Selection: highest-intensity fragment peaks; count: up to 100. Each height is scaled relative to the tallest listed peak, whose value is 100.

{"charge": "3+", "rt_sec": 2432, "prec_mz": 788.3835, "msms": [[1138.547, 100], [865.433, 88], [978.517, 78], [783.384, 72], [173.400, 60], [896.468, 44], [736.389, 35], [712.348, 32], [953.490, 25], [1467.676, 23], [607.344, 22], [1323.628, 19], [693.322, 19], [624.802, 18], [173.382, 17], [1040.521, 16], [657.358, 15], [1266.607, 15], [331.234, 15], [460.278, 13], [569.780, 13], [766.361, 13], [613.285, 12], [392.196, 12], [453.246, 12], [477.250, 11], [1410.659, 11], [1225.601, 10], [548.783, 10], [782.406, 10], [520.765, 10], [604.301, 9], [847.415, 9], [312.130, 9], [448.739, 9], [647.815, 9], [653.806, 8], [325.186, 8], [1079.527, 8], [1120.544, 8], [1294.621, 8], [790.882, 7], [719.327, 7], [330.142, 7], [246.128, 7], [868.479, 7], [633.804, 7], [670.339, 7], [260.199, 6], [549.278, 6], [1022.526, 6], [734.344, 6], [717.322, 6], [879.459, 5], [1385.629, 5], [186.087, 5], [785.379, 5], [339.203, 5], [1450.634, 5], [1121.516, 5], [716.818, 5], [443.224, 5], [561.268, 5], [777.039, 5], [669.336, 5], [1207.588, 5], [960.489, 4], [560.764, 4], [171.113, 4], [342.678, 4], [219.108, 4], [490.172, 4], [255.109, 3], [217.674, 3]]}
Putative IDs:
1. NPLQC(+57.02)VALGSGQC(+57.02)LEEFEALK, fairly high, 95%
2. PNLQC(+57.02)VALGSGQC(+57.02)LEEFEALK, very low, 5%
Two adjacent residues could be the other way round.
Formula: C101H163N27O34S2
Monoisotopic mass: 2362.1297 Da
Matched intensity: 71%
Bonds covered: 16 of 20
Protein: Cell shape-determining protein MreB (mreB1, A0A0D8FY42)
Neutral mass: 2362.129 Da
Stretches of unproven order: N1-L3, C5-V6, L20-K21
Interpreted peaks, taking the likeliest candidate: 1138.55 -> y(9); 865.43 -> y(7); 978.52 -> y(8); 783.38 -> b(7); 896.47 -> b(8); 736.39 -> y(6); 712.35 -> b(6); 953.49 -> b(9); 1467.68 -> y(13); 607.34 -> y(5); 1323.63 -> y(11); 624.80 -> y(10)-H2O^2; 1040.52 -> b(10); 1266.61 -> y(10); 331.23 -> y(3); 460.28 -> y(4); 569.78 -> y(9)^2; 766.36 -> b(7)-NH3; 453.25 -> b(4); 1410.66 -> y(12); 1225.60 -> b(12); 847.42 -> y(7)-H2O; 653.81 -> y(11)-NH3^2; 325.19 -> b(3); 1079.53 -> b(11)-H2O; 1120.54 -> y(9)-H2O; 790.88 -> y(14)^2; 330.14 -> int GSGQ; 633.80 -> y(10)^2; 260.20 -> y(2); 734.34 -> y(13)^2; 1385.63 -> b(13); 186.09 -> int GQ; 339.20 -> int PLQ; 1121.52 -> y(9)-NH3; 561.27 -> y(9)-NH3^2; 669.34 -> int PLQC(+57.02)VA; 1207.59 -> b(12)-H2O; 171.11 -> int VA

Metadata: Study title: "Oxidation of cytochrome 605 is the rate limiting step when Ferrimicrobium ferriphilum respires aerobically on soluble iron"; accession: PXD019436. The biological source of the sample is Ferrimicrobium acidiphilum DSM 19497. The sample: run type: fraction series; strain: DSM 19497; material: cells; fraction: basic reverse phase fraction 11. Cleaved with trypsin. The spectra come from Orbitrap Fusion, and fragmentation was by HCD.